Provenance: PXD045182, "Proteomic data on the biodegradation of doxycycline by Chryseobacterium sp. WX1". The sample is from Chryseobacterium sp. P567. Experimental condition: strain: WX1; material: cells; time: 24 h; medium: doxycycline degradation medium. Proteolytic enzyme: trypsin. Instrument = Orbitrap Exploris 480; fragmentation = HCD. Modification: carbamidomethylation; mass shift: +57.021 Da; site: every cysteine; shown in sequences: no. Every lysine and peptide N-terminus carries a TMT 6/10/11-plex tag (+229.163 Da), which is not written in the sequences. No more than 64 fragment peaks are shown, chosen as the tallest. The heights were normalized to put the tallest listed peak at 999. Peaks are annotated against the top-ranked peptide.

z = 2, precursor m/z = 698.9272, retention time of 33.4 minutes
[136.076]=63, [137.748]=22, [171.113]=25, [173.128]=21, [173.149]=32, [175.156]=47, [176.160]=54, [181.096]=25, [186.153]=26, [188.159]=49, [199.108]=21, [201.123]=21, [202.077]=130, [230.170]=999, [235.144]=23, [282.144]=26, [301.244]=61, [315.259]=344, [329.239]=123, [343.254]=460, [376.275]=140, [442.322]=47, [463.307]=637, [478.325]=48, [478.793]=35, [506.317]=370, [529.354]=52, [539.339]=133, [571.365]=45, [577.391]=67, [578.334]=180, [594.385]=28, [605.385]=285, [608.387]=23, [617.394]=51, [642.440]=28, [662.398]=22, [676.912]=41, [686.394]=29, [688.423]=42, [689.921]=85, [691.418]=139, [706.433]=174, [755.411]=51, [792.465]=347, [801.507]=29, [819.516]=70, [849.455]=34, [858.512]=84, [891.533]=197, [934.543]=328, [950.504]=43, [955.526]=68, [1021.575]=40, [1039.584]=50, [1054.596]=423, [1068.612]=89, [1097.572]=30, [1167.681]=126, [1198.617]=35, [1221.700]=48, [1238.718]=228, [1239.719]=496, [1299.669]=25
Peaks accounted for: {"Y immonium": 136.076, "internal VT-28": 173.128, "internal VT": 201.123, "tag ion": 230.170, "a_1": 315.259, "b_1": 343.254, "y_1": 376.275, "y_2": 463.307, "a_2": 478.325, "b_2": 506.317, "a_3": 577.391, "y_3": 578.334, "b_3": 605.385, "b_4-18": 688.423, "p-18(2+)": 689.921, "y_4": 691.418, "b_4": 706.433, "y_5": 792.465, "b_5-18": 801.507, "b_5": 819.516, "y_6": 891.533, "b_6": 934.543, "b_7": 1021.575, "y_7": 1054.596}
Sequences that fit:
1) IYVTLDSK (99%)
Mods: only the fixed ones | Mass error: +1.4 ppm | Explained intensity: 68% | Measured neutral mass: 1395.840 Da